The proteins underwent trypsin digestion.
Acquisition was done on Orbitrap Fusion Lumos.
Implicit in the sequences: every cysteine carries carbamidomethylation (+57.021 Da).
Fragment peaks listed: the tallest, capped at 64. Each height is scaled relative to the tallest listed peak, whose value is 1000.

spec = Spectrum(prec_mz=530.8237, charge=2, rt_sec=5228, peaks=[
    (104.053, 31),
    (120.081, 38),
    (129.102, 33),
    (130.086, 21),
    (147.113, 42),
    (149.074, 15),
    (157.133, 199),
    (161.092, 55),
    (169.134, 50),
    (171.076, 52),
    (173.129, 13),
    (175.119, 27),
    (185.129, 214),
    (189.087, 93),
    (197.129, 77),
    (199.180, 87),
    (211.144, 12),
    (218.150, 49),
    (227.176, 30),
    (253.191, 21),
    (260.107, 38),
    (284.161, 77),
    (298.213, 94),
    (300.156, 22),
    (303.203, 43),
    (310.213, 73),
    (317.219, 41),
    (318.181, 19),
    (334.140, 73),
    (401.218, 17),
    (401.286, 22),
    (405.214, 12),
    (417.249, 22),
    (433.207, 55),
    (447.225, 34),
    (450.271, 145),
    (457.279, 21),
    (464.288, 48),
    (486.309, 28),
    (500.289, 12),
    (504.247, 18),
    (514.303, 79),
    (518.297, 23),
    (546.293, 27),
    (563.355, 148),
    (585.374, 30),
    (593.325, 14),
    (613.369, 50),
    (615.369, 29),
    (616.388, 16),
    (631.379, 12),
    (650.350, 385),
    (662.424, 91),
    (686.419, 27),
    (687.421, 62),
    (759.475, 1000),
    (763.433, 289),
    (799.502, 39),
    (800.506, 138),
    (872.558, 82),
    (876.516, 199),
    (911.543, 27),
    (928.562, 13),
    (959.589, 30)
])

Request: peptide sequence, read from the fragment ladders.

The precursor has m/z 530.8237 and charge 2+, which gives a neutral mass of 1059.633 Da.

From a start of water plus a proton (19.018), the y ions read from the C-terminal end:
y1 147.113: +128.095 = K
y 303.203: +156.090 = maybe R, or G + V; order not shown
y 450.271: +147.068 = F
y 563.355: +113.084 = L/I
y 662.424: +99.069 = V
y 759.475: +97.051 = P
y 872.558: +113.083 = L/I
y 959.589: +87.031 = S
Whole peptide (MH+) minus the last y ion: 101.05 = T

These singly charged ions give only part of the sequence: TSLPVLF<156.090>K. L = Leu or Ile.

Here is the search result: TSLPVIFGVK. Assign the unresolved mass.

Gap 156.090 -> GV (156.090)
Total: 1059.633 Da calculated, 1059.633 Da from the precursor.

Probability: 99%
Peak annotations:
y1	147.113
y3	303.203
y4	450.271
y5	563.355
y6	662.424
y7	759.475
y8	872.558
y9	959.589
b2	189.087
y1-H2O	129.102
y1-NH3	130.086
b2-H2O	171.076
b3-H2O	284.161
a2	161.092
internal-LPV	310.213
internal-IFG	318.181
internal-VIFG	417.249
internal-PVIF	457.279
internal-PVIFG	514.303
internal-PVIFGV	613.369
Imm-F	120.081